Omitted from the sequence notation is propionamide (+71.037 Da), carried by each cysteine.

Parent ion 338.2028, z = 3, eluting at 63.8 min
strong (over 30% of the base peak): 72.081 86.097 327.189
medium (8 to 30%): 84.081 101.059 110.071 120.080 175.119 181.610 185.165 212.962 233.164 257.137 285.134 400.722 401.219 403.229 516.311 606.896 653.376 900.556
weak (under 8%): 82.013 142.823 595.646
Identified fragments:
y1 +R	175.119
y3 +LD	403.229
y4 +L	516.311
y5 +H	653.376
y5(2+)	327.189
y6(2+) +F	400.722
a2	185.165
int FH-28	257.137
int FH	285.134
imm V	72.081
imm L/I	86.097
imm H	110.071
imm F	120.080
Suggested sequence: VLFHLLDR (secure)
Modifications: none
Theoretical neutral mass: 1011.5866 Da
Error: +0.0 ppm
Bonds covered: 5 of 7
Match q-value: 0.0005
From protein: Protein MON2 homolog (MON2, A0AAA9T6Y7)
Protein's organism: Bos taurus
Residues whose order the peaks leave open: V1-L2, L6-D7

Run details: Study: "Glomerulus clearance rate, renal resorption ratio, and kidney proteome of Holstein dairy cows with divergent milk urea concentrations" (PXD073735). The material is from Bos taurus. Enzyme: trypsin. The measurements were made on Q Exactive HF.